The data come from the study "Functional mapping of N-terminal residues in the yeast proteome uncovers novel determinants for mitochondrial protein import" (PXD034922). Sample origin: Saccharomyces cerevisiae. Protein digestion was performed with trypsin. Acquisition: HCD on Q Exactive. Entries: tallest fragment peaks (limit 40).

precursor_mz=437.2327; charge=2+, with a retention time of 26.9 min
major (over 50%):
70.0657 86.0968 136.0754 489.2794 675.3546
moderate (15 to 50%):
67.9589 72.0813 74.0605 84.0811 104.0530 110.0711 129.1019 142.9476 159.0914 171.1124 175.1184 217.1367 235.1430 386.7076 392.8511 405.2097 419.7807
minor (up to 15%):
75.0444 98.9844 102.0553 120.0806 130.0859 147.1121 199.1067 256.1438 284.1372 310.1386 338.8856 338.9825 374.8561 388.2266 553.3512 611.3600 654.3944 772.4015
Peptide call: TPWTVNR 99%
Formula: C39H60N12O11
Mass error: +0.5 ppm
Matched intensity: 43%
Bonds covered: 5 of 6
From protein: DNA-directed RNA polymerase, mitochondrial (RPO41, P13433)
Species: Saccharomyces cerevisiae
Precursor neutral mass: 872.451 Da
Annotation:
175.1184 → y(1)
388.2266 → y(3)
489.2794 → y(4)
675.3546 → y(5)
772.4015 → y(6)
386.7076 → y(6)++
199.1067 → b(2)
74.0605 → a(1)
171.1124 → a(2)
256.1438 → int(PW-CO)
284.1372 → int(PW)
70.0657 → P immonium
72.0813 → V immonium
159.0914 → W immonium